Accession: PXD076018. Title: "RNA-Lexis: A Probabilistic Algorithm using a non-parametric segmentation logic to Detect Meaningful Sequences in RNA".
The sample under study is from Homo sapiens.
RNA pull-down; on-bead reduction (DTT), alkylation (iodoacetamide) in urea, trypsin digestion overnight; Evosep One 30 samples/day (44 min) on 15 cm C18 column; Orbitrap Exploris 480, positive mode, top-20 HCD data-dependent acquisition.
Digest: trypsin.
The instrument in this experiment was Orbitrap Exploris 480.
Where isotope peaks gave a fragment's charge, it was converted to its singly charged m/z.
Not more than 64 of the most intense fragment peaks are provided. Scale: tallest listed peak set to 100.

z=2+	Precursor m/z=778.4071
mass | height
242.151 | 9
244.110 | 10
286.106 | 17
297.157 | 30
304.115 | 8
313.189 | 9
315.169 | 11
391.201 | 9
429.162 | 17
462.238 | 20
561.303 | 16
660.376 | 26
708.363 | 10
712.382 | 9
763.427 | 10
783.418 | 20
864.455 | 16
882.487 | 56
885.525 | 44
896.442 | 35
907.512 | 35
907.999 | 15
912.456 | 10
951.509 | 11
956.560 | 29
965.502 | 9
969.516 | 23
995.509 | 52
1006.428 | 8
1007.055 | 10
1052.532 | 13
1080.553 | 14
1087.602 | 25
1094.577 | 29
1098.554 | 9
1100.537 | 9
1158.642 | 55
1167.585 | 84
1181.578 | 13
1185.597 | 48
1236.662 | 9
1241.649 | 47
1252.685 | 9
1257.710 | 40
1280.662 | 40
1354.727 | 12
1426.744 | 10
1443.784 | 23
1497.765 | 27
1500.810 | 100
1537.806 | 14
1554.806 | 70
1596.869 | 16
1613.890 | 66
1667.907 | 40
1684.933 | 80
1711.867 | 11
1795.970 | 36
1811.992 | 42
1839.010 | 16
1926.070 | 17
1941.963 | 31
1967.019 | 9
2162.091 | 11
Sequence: [+57.0215]-GSIFVVFDSIESAK
Posterior probability: 0.35
Annotated peaks: 297.157 is b3-18 | 315.169 is b3 | 462.238 is b4 | 561.303 is b5 | 660.376 is b6 | 712.382 is y13-18^2 | 896.442 is y8 | 995.509 is y9 | 1094.577 is y10 | 1241.649 is y11 | 1354.727 is y12